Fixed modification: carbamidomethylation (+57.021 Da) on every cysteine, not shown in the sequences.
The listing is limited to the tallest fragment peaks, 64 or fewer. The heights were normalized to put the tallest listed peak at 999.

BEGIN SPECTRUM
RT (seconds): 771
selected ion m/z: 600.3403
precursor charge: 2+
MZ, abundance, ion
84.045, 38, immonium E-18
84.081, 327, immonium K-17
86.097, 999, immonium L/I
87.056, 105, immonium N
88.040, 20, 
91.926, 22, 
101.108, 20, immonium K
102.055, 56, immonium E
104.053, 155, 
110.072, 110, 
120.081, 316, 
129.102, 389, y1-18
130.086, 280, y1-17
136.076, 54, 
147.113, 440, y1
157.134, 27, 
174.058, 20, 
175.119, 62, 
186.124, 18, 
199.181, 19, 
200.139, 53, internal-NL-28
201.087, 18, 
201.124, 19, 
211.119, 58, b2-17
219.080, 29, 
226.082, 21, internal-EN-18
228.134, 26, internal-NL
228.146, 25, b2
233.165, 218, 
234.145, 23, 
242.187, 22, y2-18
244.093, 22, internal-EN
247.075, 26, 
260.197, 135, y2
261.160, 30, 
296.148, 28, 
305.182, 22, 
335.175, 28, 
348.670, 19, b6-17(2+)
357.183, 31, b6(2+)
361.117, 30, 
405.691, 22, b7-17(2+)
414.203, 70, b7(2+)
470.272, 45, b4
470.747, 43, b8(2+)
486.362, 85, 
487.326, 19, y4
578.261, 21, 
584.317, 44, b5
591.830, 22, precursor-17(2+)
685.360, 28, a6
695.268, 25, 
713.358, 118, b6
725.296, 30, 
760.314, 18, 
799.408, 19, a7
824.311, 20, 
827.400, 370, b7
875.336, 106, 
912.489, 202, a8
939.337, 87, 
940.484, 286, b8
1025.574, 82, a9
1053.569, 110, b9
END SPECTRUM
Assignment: ARIENENLIK, almost certain, 99%
PTMs: none
Matched intensity: 73%
Backbone bonds with an ion: 7 of 9
Species: Acetivibrio thermocellus
Neutral mass: 1198.666 Da
Order taken from the database: A1-R2, I3-E4

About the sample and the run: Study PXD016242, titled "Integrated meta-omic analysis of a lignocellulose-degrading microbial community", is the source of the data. Proteolysis: trypsin. Instrument: Q Exactive; fragmentation: HCD.